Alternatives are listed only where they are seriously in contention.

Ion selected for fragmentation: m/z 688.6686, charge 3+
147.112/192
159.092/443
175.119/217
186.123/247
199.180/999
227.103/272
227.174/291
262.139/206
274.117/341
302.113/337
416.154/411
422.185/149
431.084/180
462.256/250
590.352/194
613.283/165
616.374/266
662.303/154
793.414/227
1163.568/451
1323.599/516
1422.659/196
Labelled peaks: y1 (147.112) | imm(W) (159.092) | a2 (199.180) | b2 (227.174) | y2 (262.139) | internal-DW-CO (274.117) | internal-DW (302.113) | internal-DWN (416.154) | y4 (462.256) | y5 (590.352) | y11++ (662.303) | y10 (1163.568) | y11 (1323.599) | y12 (1422.659)
Best match: ILDWNVC[+57.0215]SEDELKSLDK (0.99)
Modifications: carbamidomethylation on C7
Chemical formula: C89H142N22O32S
Calculated monoisotopic mass: 2062.9881 Da
Error: -2.0 ppm
Bond coverage: 8 of 16
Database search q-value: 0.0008
Organism: Aspergillus brasiliensis

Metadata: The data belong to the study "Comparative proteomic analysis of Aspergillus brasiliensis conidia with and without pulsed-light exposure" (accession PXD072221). The origin of the sample is Aspergillus brasiliensis CBS 101740. Experimental condition: strain: CBS 101740; material: conidia; treatment: untreated control; dose: 0 J/cm2. Digested with trypsin. Data were collected on Q Exactive HF.